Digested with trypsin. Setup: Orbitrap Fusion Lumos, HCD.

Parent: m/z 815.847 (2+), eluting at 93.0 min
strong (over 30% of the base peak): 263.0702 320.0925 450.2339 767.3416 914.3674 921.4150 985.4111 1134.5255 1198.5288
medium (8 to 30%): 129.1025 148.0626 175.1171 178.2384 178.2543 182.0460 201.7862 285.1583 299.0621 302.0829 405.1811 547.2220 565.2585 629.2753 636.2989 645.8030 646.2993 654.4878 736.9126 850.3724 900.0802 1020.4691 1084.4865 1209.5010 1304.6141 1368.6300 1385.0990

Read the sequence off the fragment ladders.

The precursor at m/z 815.847, charge 2+, has a neutral mass of 1629.679 Da.

y ladder (C-terminus first), start = water + proton (19.018):
y1 175.1171: +156.0993 = R
y 450.2339: +275.1168 = a gap consistent with F + Q, or K + M(+15.99)
y 565.2585: +115.0246 = D
y 636.2989: +71.0404 = A
y 767.3416: +131.0427 = M
y 914.3674: +147.0258 = M(+15.99)
y 985.4111: +71.0437 = A
y 1084.4865: +99.0754 = V
y 1198.5288: +114.0423 = N
y 1368.6300: +170.1012 = a gap consistent with A + V, or G + L/I
From the final y ion to the full peptide (MH+): 262.06 = a gap consistent with D + M(+15.99)

b-ion series, N-terminus onward, starting at 1.007 (a proton):
b2 263.0702: +262.0629 = a gap consistent with D + M(+15.99), or M + M
b3 320.0925: +57.0223 = G
b5 547.2220: +227.1295 = a gap consistent with A + R, or L/I + N, or Q + V
b6 646.2993: +99.0773 = V

The complement of y 1198.5288 lies 113.07 from b 320.0925: L/I

Result: {262.0629}GLNVAM(+15.99)MAD{275.1168}R, incomplete where a mass is shown. Mass does not tell L from I, so L stands for either.

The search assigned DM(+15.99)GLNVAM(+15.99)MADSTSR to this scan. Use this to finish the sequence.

- DM(+15.99): calculated 262.062, observed 262.0629
- STS: calculated 275.112, observed 275.1168
Total: 1629.680 Da calculated, 1629.679 Da from the precursor.

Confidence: 0.98
Interpreted peaks: 921.4150 -> y9-CH4SO, 985.4111 -> y9, 320.0925 -> b3, 1198.5288 -> y11, 1134.5255 -> y11-CH4SO, 263.0702 -> b2, 767.3416 -> y7, 450.2339 -> y4, 914.3674 -> y8, 850.3724 -> y8-CH4SO, 565.2585 -> y5, 1084.4865 -> y10, 302.0829 -> b3-H2O, 636.2989 -> y6, 646.2993 -> b6, 285.1583 -> internal-GLN, 1368.6300 -> y13, 547.2220 -> b5, 175.1171 -> y1